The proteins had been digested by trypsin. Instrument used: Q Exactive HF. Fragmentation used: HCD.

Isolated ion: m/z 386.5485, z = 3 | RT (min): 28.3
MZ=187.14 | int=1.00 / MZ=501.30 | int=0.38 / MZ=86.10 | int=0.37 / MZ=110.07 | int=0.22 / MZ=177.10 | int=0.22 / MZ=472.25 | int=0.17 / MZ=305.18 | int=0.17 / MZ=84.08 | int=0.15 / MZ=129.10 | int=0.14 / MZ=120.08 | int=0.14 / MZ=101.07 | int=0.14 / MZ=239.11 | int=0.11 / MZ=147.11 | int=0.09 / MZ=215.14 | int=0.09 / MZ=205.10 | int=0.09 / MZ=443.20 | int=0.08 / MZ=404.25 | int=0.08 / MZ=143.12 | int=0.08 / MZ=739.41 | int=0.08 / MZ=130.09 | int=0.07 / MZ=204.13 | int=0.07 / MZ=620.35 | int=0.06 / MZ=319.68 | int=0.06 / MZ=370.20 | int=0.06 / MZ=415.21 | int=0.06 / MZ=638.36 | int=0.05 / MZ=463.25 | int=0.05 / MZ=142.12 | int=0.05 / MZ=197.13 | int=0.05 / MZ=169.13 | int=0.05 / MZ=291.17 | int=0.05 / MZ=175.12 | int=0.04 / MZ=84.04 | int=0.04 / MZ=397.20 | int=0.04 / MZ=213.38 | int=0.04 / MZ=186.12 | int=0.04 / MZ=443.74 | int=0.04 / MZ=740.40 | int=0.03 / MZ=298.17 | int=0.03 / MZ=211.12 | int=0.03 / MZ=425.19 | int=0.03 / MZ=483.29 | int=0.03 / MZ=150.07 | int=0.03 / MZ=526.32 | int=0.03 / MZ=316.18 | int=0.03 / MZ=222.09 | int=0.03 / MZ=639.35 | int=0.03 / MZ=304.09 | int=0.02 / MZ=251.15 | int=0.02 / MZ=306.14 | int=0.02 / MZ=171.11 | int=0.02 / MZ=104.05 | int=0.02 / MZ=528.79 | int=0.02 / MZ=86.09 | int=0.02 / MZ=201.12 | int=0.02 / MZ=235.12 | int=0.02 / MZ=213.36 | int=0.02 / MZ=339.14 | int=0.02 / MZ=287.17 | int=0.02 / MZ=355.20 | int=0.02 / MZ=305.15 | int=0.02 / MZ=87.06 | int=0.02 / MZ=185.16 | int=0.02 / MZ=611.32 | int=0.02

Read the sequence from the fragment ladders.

The neutral mass is 1156.624 Da for the 3+ precursor at m/z 386.5485.

y series | from C-terminus | start H2O + H+ (19.018):
y1 147.11: +128.09 = K
y2 204.13: +57.02 = G
y3 305.18: +101.05 = T
y4 404.25: +99.07 = V
y5 501.30: +97.05 = P
y6 638.36: +137.06 = H
y7 739.41: +101.05 = T
Whole peptide (MH+) minus the last y ion: 418.22 = a stretch of undetermined residues

Reading, N- to C-terminus: [gap 418.22]THPVTGK (unresolved stretches are given as masses).

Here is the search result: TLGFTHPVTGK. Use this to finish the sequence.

The gap of 418.22 is TLGF, calculated 418.222.
The peptide's calculated mass is 1156.624 Da.

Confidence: confident, 99%
Peak labels: 187.14 = a2 | 501.30 = y5 | 86.10 = imm(L/I) | 110.07 = imm(H) | 177.10 = internal GF-CO | 472.25 = y9²⁺ | 305.18 = y3 | 84.08 = imm(K-NH3) | 129.10 = y1-H2O | 120.08 = imm(F) | 239.11 = internal TH | 147.11 = y1 | 215.14 = b2 | 205.10 = internal GF | 443.20 = internal GFTH | 404.25 = y4 | 143.12 = internal LG-CO | 739.41 = y7 | 130.09 = y1-NH3 | 204.13 = y2 | 620.35 = y6-H2O | 319.68 = y6²⁺ | 370.20 = y7²⁺ | 638.36 = y6 | 463.25 = y9-H2O²⁺ | 197.13 = b2-H2O | 186.12 = y2-H2O | 443.74 = y8²⁺ | 298.17 = internal PVT | 211.12 = internal TH-CO | 483.29 = y5-H2O | 251.15 = y5²⁺ | 306.14 = internal GFT | 171.11 = internal LG | 528.79 = y10²⁺ | 201.12 = internal VT | 235.12 = internal HP | 287.17 = y3-H2O | 355.20 = internal PVTG